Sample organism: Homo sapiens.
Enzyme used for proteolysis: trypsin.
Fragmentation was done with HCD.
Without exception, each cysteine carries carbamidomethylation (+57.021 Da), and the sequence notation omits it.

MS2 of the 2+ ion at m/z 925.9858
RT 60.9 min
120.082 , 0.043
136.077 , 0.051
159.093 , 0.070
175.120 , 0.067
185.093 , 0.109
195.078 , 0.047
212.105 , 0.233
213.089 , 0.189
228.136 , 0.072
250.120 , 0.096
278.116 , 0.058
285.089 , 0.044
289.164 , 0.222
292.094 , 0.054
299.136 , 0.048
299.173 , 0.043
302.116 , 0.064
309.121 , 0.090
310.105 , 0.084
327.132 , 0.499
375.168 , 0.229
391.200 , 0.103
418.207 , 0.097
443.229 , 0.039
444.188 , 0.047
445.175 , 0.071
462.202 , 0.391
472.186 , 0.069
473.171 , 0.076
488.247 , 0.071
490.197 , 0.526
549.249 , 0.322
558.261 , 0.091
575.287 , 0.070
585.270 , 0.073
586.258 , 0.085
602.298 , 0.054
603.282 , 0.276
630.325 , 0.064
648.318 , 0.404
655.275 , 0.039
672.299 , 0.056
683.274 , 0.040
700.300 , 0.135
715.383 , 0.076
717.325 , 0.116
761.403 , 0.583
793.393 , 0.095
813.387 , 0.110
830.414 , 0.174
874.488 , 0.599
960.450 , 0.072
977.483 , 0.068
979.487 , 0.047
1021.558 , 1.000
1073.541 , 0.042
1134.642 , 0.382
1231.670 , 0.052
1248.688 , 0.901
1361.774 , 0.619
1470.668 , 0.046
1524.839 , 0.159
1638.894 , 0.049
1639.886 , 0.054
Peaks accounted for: y8 at 1021.558 | y10 at 1248.688 | y11 at 1361.774 | y7 at 874.488 | y6 at 761.403 | b4 at 490.197 | b3 at 327.132 | y5 at 648.318 | a4 at 462.202 | y9 at 1134.642 | y4 at 549.249 | b5 at 603.282 | int PN at 212.105 | int PNY at 375.168 | y2 at 289.164 | b2 at 213.089 | b7 at 830.414 | y12 at 1524.839 | b6-NH3 at 700.300 | b6 at 717.325 | b7-NH3 at 813.387 | a2 at 185.093 | int NYL at 391.200 | y3 at 418.207 | int NY-CO at 250.120 | b3-H2O at 309.121 | b5-NH3 at 586.258 | b3-NH3 at 310.105 | b4-NH3 at 473.171 | int PNYLNL at 715.383 | b5-H2O at 585.270 | b8-NH3 at 960.450 | int LN at 228.136 | a5 at 575.287 | b4-H2O at 472.186 | b8 at 977.483 | y1 at 175.120 | int NY at 278.116 | y13 iso1 at 1639.886 | int PNYLN at 602.298 | y10-NH3 at 1231.670 | imm. Y at 136.077 | y13 at 1638.894 | a3 at 299.136 | b2-H2O at 195.078 | imm. F at 120.082 | b9-NH3 at 1073.541
Peptide matches:
* DPNYLNLFIIVMENR (99%)
Modifications: none
Calculated mass: 1849.9397 Da
Share of listed intensity explained: 91%
Protein: Ubiquitin-protein ligase E3A (UBE3A, Q05086)
Residues whose order the peaks leave open: D1-P2